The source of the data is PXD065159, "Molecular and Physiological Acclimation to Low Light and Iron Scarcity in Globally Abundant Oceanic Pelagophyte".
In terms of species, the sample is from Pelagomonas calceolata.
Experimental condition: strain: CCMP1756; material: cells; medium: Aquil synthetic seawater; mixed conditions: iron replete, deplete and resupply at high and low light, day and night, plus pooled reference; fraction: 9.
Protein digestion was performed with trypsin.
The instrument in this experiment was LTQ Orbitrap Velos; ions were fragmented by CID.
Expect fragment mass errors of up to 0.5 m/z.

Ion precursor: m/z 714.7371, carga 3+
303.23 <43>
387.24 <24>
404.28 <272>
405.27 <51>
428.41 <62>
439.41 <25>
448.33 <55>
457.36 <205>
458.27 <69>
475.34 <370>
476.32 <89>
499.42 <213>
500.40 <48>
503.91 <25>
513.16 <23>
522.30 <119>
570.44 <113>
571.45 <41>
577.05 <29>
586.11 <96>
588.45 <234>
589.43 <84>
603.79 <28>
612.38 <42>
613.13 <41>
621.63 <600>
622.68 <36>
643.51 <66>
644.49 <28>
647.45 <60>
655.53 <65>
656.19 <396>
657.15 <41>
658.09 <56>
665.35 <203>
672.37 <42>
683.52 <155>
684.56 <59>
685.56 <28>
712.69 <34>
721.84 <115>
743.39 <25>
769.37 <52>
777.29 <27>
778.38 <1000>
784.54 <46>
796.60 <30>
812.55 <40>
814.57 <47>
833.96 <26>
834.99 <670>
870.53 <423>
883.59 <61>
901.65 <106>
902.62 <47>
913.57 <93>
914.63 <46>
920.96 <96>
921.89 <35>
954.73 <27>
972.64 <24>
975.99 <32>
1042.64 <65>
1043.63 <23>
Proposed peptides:
- (tmt)-VVAPSTEEQASLLLATQR - 0.99
Modified residues: a TMT 6/10/11-plex tag on the N-terminus | Molecular formula: C90[13C]4H161N24[15N]O31 | Monoisotopic mass: 2141.1895 Da | Precursor mass error: -0.0 ppm | Matched intensity: 67% | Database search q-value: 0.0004 | Observed mass: 2141.189 Da | Residues the ladder does not order: V1-V2, P4-S5, Q17-R18
Fragment assignments: b13++ 778.38 | b10++ 621.63 | b11-H2O++ 656.19 | y4 475.34 | y3 404.28 | y5 588.45 | b3 499.42 | y4-H2O or b7++ 457.36 | b11++ or b5-H2O 665.35 | b5 683.52 | y5-H2O 570.44 | y8 901.65 | b9++ 586.11 | b16++ 920.96 | b7 913.57 | y4 M+1 476.32 | y5 M+1 589.43 | b8 1042.64 | b2 428.41 | y8-H2O 883.59 | y3 M+1 405.27 | b3 M+1 500.40 | y8 M+1 902.62 | y7 814.57 | b6 784.54 | b7 M+1 914.63 | y2 303.23 | y7-H2O 796.60 | y9 972.64 | y3-NH3 387.24 | b8 M+1 1043.63